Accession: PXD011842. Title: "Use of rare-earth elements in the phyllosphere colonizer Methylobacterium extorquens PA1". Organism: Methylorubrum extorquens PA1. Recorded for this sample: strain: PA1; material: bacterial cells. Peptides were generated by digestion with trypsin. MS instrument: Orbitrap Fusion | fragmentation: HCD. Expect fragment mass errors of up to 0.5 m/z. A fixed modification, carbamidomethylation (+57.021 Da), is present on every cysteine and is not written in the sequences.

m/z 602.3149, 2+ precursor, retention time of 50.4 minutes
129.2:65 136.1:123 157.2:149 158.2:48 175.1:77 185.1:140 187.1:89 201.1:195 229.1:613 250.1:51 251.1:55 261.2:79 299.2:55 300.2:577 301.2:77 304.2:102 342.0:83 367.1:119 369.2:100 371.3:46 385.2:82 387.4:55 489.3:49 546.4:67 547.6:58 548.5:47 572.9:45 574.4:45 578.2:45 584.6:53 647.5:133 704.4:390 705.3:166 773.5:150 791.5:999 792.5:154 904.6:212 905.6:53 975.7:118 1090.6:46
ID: LDALSGTLEER
Estimated confidence: high
Molecular formula: C50H86N14O20 | Precursor error: +0.8 ppm | Cleavages seen: 9 of 10 | Precursor neutral mass: 1202.615 Da
Matched peaks: y7+ = 791.5 | b2+ = 229.1 | b3+ = 300.2 | y6+ = 704.4 | y8+ = 904.6 | a2+ = 201.1 | y6+ 13C = 705.3 | y7+ 13C = 792.5 | y7-H2O+ = 773.5 | y1-H2O+ = 157.2 | y5+ = 647.5 | y9+ = 975.7 | y2+ = 304.2 | a4+ = 385.2 | y1+ = 175.1 | y4+ = 546.4 | y7-H2O++ = 387.4 | y8+ 13C = 905.6 | y10+ = 1090.6